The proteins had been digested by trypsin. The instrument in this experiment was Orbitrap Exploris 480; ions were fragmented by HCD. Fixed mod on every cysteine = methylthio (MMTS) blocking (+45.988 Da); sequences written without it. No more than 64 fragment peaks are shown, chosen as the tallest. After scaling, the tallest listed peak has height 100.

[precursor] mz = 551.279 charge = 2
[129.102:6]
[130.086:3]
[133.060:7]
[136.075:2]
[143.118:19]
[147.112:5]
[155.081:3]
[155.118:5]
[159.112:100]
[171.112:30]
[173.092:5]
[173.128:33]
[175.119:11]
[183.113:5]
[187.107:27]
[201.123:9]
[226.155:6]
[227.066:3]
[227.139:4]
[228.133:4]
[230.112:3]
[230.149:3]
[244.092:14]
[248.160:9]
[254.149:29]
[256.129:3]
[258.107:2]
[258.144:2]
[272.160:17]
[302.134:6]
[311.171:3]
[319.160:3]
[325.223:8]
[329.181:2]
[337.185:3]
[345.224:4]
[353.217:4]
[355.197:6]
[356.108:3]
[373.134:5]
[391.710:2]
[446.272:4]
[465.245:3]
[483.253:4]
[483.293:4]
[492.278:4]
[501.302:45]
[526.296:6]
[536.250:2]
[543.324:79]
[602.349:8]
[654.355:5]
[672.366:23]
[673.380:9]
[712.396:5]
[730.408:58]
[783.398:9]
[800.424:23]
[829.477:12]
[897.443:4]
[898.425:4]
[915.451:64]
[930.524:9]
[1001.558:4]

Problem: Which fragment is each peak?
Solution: y1 +R 175.119; y3 +GI 345.224; y4 +T 446.272; y5 +P 543.324; y6 +E 672.366; y7 +Q 800.424; y8 +D 915.451; b2 +SV 187.107; b3 +D 302.134; y5-NH3 526.296; y6-H2O 654.355; y7-NH3 783.398; y7-H2O(2+) 391.710; y8-H2O 897.443; y8-NH3 898.425; a2 159.112; internal QE-CO 230.112; internal DQ 244.092; internal PTG 256.129; internal QE 258.107; internal DQE 373.134

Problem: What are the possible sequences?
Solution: SVDQEPTGIR, very high, 99%
Likely also present: VATVGATPGVTK (2+), giving y1 147.112; b2 171.112; y2 248.160; b3 272.160; y5 501.302; y6 602.349; y8 730.408; y9 829.477; y10 930.524; y11 1001.558